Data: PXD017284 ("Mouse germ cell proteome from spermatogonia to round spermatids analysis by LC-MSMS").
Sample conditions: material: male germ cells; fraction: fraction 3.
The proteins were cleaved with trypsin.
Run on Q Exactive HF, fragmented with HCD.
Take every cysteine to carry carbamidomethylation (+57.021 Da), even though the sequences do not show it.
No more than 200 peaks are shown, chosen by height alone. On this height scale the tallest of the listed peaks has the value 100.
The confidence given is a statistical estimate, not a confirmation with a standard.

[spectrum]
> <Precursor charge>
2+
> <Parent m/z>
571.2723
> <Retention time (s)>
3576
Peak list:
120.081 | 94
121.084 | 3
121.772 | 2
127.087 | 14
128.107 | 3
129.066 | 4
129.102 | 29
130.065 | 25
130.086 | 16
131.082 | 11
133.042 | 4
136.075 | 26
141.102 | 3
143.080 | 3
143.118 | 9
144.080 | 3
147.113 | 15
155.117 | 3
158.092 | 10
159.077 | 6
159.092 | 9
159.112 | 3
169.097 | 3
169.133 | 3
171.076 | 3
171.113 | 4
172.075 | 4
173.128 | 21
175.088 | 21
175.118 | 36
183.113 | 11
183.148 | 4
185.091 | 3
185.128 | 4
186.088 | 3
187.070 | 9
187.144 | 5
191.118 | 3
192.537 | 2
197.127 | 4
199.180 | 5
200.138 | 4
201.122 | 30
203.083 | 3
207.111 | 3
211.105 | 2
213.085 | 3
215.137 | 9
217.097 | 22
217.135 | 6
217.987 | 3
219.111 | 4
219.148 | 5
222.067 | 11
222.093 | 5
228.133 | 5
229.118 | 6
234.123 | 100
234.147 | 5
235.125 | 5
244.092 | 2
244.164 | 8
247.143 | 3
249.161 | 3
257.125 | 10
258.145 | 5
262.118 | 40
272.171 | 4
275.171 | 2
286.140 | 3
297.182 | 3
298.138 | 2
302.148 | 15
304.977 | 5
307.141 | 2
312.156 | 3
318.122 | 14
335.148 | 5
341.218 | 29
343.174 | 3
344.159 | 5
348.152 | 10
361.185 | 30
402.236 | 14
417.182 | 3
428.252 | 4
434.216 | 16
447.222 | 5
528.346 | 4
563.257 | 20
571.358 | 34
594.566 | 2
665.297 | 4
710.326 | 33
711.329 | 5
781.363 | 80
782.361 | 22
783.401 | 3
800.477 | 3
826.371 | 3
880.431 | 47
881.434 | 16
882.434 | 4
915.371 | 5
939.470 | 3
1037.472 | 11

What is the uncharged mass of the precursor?
It comes to 1140.530 Da, via (m/z − 1.00728) × 2.

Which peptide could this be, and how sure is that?
1) NFVAFEVCR (firm)

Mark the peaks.
175.118 y1, 335.148 y2, 434.216 y3, 563.257 y4, 710.326 y5, 781.363 y6, 880.431 y7, 262.118 b2, 361.185 b3, 158.092 y1-NH3, 318.122 y2-NH3, 343.174 b3-H2O, 344.159 b3-NH3, 234.123 a2, 143.118 internal-VA-CO, 171.113 internal-VA, 191.118 internal-AF-CO, 201.122 internal-EV-CO, 211.105 internal-EV-H2O, 219.111 internal-AF, 219.148 internal-FV-CO, 229.118 internal-EV, 247.143 internal-FV, 348.152 internal-AFE, 447.222 internal-VAFE, 120.081 immonium F, 133.042 immonium C(cam), 121.084 immonium F isotope, 235.125 a2 isotope, 711.329 y5 isotope, 782.361 y6 isotope, 881.434 y7 isotope, 882.434 y7 2nd isotope

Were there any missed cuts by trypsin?
Zero missed sites.

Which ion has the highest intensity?
The annotation at m/z 234.123 is a2, which stands for the first 2 residues (NF), charge 1+, minus CO.